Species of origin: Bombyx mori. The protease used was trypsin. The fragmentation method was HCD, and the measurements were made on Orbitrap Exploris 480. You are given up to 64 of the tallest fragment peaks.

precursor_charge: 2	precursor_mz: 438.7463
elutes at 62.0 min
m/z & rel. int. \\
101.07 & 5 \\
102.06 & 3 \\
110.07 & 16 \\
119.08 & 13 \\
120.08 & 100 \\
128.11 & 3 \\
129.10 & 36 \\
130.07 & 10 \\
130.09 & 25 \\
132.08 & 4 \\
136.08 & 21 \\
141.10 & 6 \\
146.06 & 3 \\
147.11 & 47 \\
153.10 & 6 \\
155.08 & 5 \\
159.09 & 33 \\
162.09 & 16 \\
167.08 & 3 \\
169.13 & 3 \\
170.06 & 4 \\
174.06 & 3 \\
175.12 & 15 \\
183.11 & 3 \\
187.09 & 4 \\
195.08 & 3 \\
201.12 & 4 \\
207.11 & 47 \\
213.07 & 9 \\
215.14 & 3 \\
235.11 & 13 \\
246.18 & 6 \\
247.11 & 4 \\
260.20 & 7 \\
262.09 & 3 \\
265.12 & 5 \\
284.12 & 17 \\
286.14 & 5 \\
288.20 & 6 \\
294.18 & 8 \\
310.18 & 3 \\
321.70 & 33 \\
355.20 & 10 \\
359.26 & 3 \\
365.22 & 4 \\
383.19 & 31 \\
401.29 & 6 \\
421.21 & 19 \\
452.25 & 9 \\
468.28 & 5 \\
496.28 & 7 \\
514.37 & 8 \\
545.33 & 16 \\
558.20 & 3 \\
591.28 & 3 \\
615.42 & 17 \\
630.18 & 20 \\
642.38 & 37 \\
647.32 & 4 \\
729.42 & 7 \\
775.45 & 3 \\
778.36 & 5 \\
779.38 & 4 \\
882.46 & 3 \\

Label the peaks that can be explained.
  147.11 y1 +K
  260.20 y2 +I
  359.26 y3 +V
  545.33 y5 +GE
  642.38 y6 +P
  321.70 y6++
  729.42 y7 +S
  235.11 b2 +FS
  129.10 y1-H2O
  130.09 y1-NH3
  207.11 a2
  155.08 internal-PG
  284.12 internal-PGE
  286.14 internal-GEV
  383.19 internal-PGEV
  496.28 internal-PGEVI
  102.06 Imm-E
  120.08 Imm-F

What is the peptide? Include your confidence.
FSPGEVIK (almost certain, 99%)

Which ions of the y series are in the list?
y1, y2, y3, y5, y6 and y7.

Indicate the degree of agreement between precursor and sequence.
Computed m/z 438.7449, giving +3.2 ppm error.

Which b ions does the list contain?
b2.

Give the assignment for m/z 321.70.
That peak, m/z 321.70, is y6++: the last 6 residues (PGEVIK), charge 2+.